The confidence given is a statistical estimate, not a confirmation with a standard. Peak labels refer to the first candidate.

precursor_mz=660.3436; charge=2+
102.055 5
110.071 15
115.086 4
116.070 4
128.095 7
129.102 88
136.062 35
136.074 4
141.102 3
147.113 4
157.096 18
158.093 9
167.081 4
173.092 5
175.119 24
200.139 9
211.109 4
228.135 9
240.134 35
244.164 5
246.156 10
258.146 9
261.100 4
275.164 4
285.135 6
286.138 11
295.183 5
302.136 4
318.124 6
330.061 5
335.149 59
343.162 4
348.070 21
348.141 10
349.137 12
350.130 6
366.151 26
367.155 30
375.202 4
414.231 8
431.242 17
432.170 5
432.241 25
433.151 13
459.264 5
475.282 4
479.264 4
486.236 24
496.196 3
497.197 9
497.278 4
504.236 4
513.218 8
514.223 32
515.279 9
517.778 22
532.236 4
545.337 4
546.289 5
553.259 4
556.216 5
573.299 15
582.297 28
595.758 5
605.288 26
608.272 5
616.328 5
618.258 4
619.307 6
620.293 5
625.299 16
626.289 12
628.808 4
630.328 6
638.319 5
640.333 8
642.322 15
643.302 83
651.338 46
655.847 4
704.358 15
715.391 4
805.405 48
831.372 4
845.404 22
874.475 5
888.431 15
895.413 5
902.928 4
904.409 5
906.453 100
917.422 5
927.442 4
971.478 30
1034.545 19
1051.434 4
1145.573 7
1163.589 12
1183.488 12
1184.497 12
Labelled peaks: {"E immonium": 102.06, "a2": 129.10, "b2": 157.10, "y1-17": 158.09, "y1": 175.12, "y2": 246.16, "a3": 258.15, "b3": 286.14, "y3": 375.20, "b4": 414.23, "y4-18": 486.24, "b5-18": 497.28, "y4": 504.24, "b5": 515.28, "y9(2+)": 517.78, "y10(2+)": 582.30, "y5": 605.29, "b6": 616.33, "parent-18(2+)": 651.34, "y6": 704.36, "b7": 715.39, "y7": 805.41, "y8-18": 888.43, "y8": 906.45, "y9": 1034.55, "b11": 1145.57, "y10": 1163.59}
Assignment: GVEKTTVTEEAR (confident, 99%)
Modified residues: none
Monoisotopic mass: 1318.6729 Da
Bonds covered: 10 of 11
Organism: Akkermansia muciniphila
Observed mass: 1318.673 Da
Order not fixed by the main ion series: G1-V2

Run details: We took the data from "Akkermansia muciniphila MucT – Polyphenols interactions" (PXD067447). The origin of the sample is Akkermansia muciniphila ATCC BAA-835. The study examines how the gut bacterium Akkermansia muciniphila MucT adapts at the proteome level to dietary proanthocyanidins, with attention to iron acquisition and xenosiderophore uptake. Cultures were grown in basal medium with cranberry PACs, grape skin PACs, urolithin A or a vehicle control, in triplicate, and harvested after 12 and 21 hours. Experimental condition: strain: MucT (ATCC BAA-835); material: cells; medium: basal medium; treatment: vehicle control; time: 21 h. Protein cleavage by trypsin. Peptides were fragmented with HCD and the spectra were recorded on Orbitrap Exploris 480.